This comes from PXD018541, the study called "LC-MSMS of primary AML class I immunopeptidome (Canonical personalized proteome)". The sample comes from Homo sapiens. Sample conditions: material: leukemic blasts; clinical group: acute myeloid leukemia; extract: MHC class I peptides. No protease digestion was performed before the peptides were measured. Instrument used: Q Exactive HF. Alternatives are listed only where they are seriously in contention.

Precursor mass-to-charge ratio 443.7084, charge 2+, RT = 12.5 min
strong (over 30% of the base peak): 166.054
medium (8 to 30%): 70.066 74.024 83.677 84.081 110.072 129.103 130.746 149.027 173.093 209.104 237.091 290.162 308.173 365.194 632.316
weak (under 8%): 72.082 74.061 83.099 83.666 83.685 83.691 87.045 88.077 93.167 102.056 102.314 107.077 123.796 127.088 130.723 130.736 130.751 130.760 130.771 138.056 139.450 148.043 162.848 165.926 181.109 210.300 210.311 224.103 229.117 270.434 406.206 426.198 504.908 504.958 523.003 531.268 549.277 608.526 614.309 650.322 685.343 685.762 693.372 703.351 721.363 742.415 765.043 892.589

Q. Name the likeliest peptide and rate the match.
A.
1. HAVGPSTAM(ox)	0.99

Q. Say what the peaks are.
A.
- 70.066: immonium P
- 72.082: immonium V
- 74.061: immonium T
- 102.056: y1-CH4SO
- 110.072: immonium H
- 148.043: y1-H2O
- 166.054: y1
- 173.093: y2-CH4SO
- 181.109: a2
- 209.104: b2
- 237.091: y2
- 290.162: b3-H2O
- 308.173: b3
- 365.194: b4
- 531.268: b6-H2O
- 549.277: b6
- 632.316: b7-H2O
- 650.322: b7
- 693.372: a8
- 703.351: b8-H2O
- 721.363: b8